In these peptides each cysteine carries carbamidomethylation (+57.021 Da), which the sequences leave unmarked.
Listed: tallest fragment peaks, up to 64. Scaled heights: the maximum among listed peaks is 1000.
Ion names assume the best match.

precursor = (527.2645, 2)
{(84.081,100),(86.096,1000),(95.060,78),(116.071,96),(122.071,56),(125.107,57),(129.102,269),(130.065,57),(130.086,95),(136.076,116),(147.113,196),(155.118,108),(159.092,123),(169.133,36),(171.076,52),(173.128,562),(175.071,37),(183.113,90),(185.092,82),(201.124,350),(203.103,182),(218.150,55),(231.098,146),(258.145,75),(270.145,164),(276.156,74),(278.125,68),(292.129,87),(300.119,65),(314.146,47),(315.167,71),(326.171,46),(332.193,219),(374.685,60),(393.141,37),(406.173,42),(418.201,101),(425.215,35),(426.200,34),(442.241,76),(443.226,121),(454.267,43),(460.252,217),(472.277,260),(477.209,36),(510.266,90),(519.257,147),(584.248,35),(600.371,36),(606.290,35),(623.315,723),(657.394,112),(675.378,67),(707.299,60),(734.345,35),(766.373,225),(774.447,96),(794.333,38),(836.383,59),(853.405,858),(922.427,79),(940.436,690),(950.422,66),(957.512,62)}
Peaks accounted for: y1 +K at 147.113 | y2 +A at 218.150 | y3 +N at 332.193 | y4 +Q at 460.252 | y5 +Y at 623.315 | y6 +E[Methyl] at 766.373 | y7 +S at 853.405 | y8 +S at 940.436 | b2 +LS at 201.124 | b7 at 836.383 | y1-H2O at 129.102 | y1-NH3 at 130.086 | y3-NH3 at 315.167 | y4-H2O at 442.241 | y4-NH3 at 443.226 | y5-NH3 at 606.290 | y6-H2O(2+) at 374.685 | y7-H2O(2+) at 418.201 | y8-H2O at 922.427 | b2-H2O at 183.113 | b3-H2O at 270.145 | a2 at 173.128 | internal SS at 175.071 | internal SE[Methyl]-CO at 203.103 | internal SE[Methyl] at 231.098 | internal YQ at 292.129 | internal QNA at 314.146 | internal YQN at 406.173 | internal YQNA at 477.209 | imm K-NH3 at 84.081 | imm L/I at 86.096 | imm Y at 136.076
What it could be:
1. LSSE[Methyl]YQNAK	0.90
Formula: C45H72N12O17; Calculated monoisotopic mass: 1052.5138 Da; Matched intensity: 75%; Backbone bonds with an ion: 8 of 8; Order taken from the database: none

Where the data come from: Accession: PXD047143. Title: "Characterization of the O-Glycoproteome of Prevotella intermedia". Sample organism: Prevotella intermedia ATCC 25611 = DSM 20706. The sample: strain: ATCC 25611. The peptides come from proteins digested with trypsin. Instrument of acquisition: Orbitrap Fusion Lumos.